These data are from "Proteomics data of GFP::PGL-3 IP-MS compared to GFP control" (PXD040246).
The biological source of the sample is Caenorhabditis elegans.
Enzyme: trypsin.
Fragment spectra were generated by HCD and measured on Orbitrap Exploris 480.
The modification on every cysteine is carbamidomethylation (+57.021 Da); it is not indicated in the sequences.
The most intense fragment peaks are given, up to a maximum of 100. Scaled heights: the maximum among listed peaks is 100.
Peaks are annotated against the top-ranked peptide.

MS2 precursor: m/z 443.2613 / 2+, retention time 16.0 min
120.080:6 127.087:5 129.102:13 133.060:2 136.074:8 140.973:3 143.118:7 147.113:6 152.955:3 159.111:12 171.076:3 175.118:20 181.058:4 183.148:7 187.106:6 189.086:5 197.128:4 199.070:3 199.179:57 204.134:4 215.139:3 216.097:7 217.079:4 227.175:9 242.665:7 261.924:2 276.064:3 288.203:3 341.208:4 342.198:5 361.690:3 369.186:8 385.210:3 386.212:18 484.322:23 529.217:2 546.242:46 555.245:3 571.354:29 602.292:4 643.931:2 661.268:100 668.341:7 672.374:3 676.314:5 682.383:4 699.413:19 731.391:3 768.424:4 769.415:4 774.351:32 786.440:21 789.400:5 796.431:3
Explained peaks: 571.354 y5; 484.322 y4; 786.440 y7; 175.118 y1; 699.413 y6; 159.111 a2; 242.665 y4²⁺; 187.106 b2; 682.383 y6-NH3; 769.415 y7-NH3; 341.208 y6-H2O²⁺; 385.210 y7-NH3²⁺; 288.203 y2
Candidates, best first:
1. VSQSPVIR (confident)
Modified residues: none; Molecular formula: C38H68N12O12; Calculated mass: 884.5080 Da; Error: +0.1 ppm; Intensity explained: 27%; Cleavages seen: 6 of 7; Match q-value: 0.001; Precursor neutral mass: 884.508 Da; Residues the ladder does not order: P5-V6